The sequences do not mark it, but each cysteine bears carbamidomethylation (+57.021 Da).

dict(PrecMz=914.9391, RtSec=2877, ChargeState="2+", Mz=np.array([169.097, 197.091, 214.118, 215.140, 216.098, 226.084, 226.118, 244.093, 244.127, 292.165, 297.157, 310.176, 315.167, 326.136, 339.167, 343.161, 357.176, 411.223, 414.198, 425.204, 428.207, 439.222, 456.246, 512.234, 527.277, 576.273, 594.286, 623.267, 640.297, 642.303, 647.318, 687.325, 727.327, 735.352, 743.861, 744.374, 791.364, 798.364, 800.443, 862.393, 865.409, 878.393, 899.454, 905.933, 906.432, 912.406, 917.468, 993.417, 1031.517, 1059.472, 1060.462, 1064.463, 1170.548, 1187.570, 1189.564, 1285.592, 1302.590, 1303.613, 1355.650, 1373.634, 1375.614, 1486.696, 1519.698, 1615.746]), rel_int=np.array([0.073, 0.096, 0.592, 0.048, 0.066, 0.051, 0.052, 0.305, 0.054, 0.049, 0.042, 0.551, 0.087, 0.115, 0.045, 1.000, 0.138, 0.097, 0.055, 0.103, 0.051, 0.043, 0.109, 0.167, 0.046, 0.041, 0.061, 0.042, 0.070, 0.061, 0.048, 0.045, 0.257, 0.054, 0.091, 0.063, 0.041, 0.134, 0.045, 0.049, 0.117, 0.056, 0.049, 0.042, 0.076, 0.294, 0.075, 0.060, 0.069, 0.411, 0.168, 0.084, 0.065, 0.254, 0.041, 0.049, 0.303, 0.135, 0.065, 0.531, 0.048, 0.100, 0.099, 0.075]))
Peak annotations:
| m/z | ion |
|---|---|
| 310.18 | y2 +YK |
| 425.20 | y3 +D |
| 512.23 | y4 +S |
| 640.30 | y5 +Q |
| 727.33 | y6 +S |
| 798.36 | y7 +A |
| 912.41 | y8 +N |
| 1059.47 | y9 +F |
| 1187.57 | y10 +K |
| 594.29 | y10++ |
| 1302.59 | y11 +D |
| 1373.63 | y12 +A |
| 687.33 | y12++ |
| 1486.70 | y13 +I |
| 743.86 | y13++ |
| 1615.75 | y14 +E |
| 865.41 | y15++ +N |
| 214.12 | b2 +VN |
| 343.16 | b3 +E |
| 456.25 | b4 +I |
| 527.28 | b5 +A |
| 642.30 | b6 +D |
| 917.47 | b8 +KF |
| 1031.52 | b9 +N |
| 1189.56 | b11 +AS |
| 1519.70 | b14 +QSD |
| 292.17 | y2-H2O |
| 623.27 | y5-NH3 |
| 1170.55 | y10-NH3 |
| 735.35 | y13-NH3++ |
| 197.09 | b2-NH3 |
| 326.14 | b3-NH3 |
| 439.22 | b4-NH3 |
| 899.45 | b8-H2O |
| 315.17 | a3 |
| 905.93 | prec-H2O++ |
| 906.43 | prec-NH3++ |
| 216.10 | int. SQ |
| 226.08 | int. NE-H2O |
| 244.09 | int. NE |
| 244.13 | int. DK |
| 339.17 | int. NEI-H2O |
| 357.18 | int. NEI |
ID: VNEIADKFNASQSDYK
Confidence in the match: 99%
Also possible: n/a
Modifications: none; Chemical formula: C79H121N21O29; Monoisotopic mass: 1827.8639 Da; Backbone bonds with an ion: 14 of 15; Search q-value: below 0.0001; Protein: sn-glycerol-3-phosphate-binding periplasmic protein UgpB (ugpB, Q1LLP2); Position in protein: 42-57; Taxon: Cupriavidus metallidurans

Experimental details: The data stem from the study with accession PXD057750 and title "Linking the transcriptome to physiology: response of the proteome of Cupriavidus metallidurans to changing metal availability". Sample from Cupriavidus metallidurans CH34. Sample details: medium: Tris-buffered mineral salt medium with sodium gluconate. The sample was digested using trypsin. Instrument: Orbitrap Exploris 480, HCD.